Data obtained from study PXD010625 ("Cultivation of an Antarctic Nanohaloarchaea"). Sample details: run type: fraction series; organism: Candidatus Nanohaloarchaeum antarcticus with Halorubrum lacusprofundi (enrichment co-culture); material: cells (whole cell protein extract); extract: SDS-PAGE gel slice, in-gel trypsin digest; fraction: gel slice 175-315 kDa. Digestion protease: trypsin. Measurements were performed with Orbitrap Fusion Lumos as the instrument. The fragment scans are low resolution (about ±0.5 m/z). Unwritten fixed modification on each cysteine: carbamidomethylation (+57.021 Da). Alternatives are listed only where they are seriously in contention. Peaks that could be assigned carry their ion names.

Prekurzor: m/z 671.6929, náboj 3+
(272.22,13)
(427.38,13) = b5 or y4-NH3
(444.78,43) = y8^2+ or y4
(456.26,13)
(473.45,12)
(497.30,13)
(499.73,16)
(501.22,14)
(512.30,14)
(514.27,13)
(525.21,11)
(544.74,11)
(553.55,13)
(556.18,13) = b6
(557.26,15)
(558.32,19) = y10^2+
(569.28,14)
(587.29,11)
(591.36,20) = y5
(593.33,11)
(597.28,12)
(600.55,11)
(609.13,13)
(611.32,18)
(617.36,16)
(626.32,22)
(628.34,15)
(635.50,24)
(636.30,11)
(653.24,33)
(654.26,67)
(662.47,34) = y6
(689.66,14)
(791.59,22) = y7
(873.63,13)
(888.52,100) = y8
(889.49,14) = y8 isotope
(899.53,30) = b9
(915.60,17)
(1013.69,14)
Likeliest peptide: LANGAELDDLLPEAFAVVR
Match probability: 99%
PTMs: none | Chemical formula: C90H145N23O29 | Monoisotopic mass: 2012.0579 Da | Mass error: -0.5 ppm | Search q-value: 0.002 | Measured neutral mass: 2012.057 Da | Stretches of unproven order: L1-E6, L7-D9, F15-R19